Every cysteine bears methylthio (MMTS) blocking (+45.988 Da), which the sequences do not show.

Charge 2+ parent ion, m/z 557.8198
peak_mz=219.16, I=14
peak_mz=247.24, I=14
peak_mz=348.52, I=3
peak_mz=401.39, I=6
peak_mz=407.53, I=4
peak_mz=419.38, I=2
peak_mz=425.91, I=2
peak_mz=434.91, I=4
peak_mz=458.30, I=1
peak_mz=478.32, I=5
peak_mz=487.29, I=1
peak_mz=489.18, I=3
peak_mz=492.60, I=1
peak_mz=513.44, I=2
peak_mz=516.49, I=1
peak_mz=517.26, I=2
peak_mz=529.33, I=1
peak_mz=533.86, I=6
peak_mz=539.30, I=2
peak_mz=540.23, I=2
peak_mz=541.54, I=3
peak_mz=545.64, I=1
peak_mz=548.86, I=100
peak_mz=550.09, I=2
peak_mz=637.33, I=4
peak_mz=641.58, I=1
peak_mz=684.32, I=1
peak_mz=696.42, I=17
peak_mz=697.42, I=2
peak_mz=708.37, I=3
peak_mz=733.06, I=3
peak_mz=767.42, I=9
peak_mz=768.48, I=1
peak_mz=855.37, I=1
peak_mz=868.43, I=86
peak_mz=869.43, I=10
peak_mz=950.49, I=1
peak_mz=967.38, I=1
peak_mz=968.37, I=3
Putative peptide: FVTAFAAFLK
Certainty: 99%
Alternatives: none
PTMs: none
Elemental formula: C57H83N11O12
Theoretical neutral mass: 1113.6223 Da
Precursor error: +2.5 ppm
Intensity explained: 86%
Bond coverage: 6 of 9
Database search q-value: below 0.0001
Taxon: Bemisia tabaci
Residues the ladder does not order: F1-V2, F5-A6, F8-L9
Explained peaks: 219.16 a2; 247.24 b2; 401.39 b4-H2O; 419.38 b4; 434.91 y8++; 478.32 y4; 548.86 parent-H2O++; 637.33 b6; 696.42 y6; 697.42 y6 M+1; 708.37 b7; 767.42 y7; 768.48 y7 M+1; 868.43 y8; 869.43 y8 M+1; 968.37 b9

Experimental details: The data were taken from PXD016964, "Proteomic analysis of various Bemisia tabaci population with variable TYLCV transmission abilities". Sample organism: Bemisia tabaci. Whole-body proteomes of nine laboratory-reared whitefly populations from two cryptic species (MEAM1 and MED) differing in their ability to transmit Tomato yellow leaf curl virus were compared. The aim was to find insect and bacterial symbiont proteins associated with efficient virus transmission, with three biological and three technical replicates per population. Sample details: material: whole adult insects; medium: cotton seedlings. Protease: trypsin. Instrument used: LTQ Orbitrap Velos. Fragments were measured at unit resolution, so match them within 0.5 m/z.